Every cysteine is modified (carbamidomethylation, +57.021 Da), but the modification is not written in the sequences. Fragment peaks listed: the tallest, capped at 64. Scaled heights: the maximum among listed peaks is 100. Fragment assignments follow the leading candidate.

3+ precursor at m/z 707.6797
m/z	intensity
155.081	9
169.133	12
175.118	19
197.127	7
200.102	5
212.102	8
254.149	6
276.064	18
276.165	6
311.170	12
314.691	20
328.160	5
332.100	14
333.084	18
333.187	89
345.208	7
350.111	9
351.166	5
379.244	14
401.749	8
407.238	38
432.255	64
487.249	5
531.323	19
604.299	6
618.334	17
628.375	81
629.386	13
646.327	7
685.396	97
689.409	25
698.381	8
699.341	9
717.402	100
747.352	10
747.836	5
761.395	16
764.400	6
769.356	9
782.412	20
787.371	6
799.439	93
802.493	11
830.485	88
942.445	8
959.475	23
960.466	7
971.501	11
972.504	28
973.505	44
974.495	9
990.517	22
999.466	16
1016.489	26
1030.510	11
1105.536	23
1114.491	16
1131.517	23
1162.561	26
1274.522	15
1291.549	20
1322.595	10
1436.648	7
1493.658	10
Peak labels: y1 at 175.12, y2 at 276.17, y3 at 333.19, y4 at 432.26, y5 at 531.32, y6 at 628.38, y6^2 at 314.69, y7 at 685.40, y8 at 799.44, y9 at 959.48, y10 at 1016.49, y11 at 1131.52, y12 at 1291.55, b4 at 407.24, b6 at 618.33, b7 at 717.40, b8 at 830.49, b9 at 990.52, b10 at 1105.54, b11 at 1162.56, b12 at 1322.60, b14 at 1493.66, y8-17 at 782.41, y9-17 at 942.45, y10-17 at 999.47, y11-17 at 1114.49, y12-17 at 1274.52, b9-18 at 972.50, b9-17^2 at 487.25, a4 at 379.24, a7 at 689.41, a8 at 802.49, int(GP) at 155.08, int(PV-28) at 169.13, int(PV) at 197.13, int(PN) at 212.10, int(GPV) at 254.15, int(CD) at 276.06, int(PNV) at 311.17, int(GCN) at 332.10, int(CDG) at 333.08
Leading candidate: GLVHPNVICDGCNGPVVGTR (prob. 99%)
Modifications: only the fixed ones | Formula: C88H145N29O28S2 | Monoisotopic mass: 2120.0255 Da | Protein match: Sequestosome-1 (SQSTM1, A0A8C0QJ48) | Protein's organism: Canis lupus | Order taken from the database: G1-H4, P5-N6

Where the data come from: Source species: Canis lupus lupus. The study tests whether an injectable silk fibroin hydrogel containing magnetic nanohydroxyapatite and/or osteogenic growth peptide promotes osteogenic differentiation of canine periodontal ligament stem cells. Proteomics of cells cultured with the different hydrogel formulations was used to identify the signalling pathways involved. The sample: material: periodontal ligament stem cells. Digest: trypsin. Instrument of acquisition: Q Exactive.